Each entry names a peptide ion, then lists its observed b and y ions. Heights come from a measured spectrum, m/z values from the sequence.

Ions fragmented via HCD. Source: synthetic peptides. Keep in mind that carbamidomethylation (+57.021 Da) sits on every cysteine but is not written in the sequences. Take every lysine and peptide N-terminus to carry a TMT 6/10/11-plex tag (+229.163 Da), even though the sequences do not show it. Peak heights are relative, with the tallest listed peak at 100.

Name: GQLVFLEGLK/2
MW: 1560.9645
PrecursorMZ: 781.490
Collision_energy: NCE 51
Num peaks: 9
287.192 48 b1
376.276 15 y1
415.250 100 b2
489.360 3 y2
528.334 47 b3
546.381 6 y3
627.403 22 b4
675.424 2 y4
774.471 6 b5

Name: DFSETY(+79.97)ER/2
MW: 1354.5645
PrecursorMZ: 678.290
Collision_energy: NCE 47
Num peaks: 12
175.119 100 y1
304.162 11 y2
345.197 77 b1
492.266 25 b2
547.191 7 y3
579.298 33 b3
648.239 15 y4
708.340 35 b4
809.388 10 b5
864.313 5 y6
1011.382 11 y7
1181.460 2 b7

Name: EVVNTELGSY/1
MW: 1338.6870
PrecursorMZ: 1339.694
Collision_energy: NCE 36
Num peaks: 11
182.081 1 y1
269.113 1 y2
359.213 100 b1
458.281 98 b2
557.350 55 b3
671.393 51 b4
772.440 25 b5
901.483 40 b6
1014.567 8 b7
1071.588 5 b8
1158.620 2 b9

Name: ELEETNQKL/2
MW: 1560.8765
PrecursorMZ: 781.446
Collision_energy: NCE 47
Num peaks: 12
359.213 100 b1
472.297 31 b2
489.360 18 y2
601.339 48 b3
602.343 12 y8^2
617.418 9 y3
730.382 30 b4
831.430 9 b5
832.509 4 y5
945.473 12 b6
1073.531 7 b7
1090.594 5 y7

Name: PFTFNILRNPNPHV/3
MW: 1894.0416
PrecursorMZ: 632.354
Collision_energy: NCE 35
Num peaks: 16
255.145 10 y2
352.198 14 y3
474.291 4 b2
563.294 2 y5
575.339 11 b3
609.863 7 b8^2
666.885 35 b9^2
715.411 5 b10^2
722.407 7 b4
772.433 100 b11^2
820.959 3 b12^2
833.438 2 y7
836.450 12 b5
946.522 2 y8
949.534 3 b6
1062.619 1 b7

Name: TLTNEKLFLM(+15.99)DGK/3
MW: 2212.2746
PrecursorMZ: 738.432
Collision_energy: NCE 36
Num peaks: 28
331.218 24 b1
376.276 15 y1
433.297 100 y2
444.302 15 b2
545.350 11 b3
548.324 24 y3
573.350 45 b6^2
629.892 58 b7^2
659.393 11 b4
695.360 8 y4
703.426 71 b8^2
713.431 6 y8^2
759.968 39 b9^2
788.435 18 b5
808.444 10 y5
833.486 3 b10^2
834.973 2 y10^2
885.497 3 y11^2
891.000 16 b11^2
919.510 3 b12^2
942.039 6 y12^2
955.512 6 y6
1068.596 3 y7
1145.693 5 b6
1258.777 3 b7
1405.846 3 b8
1518.930 3 b9
1838.013 5 b12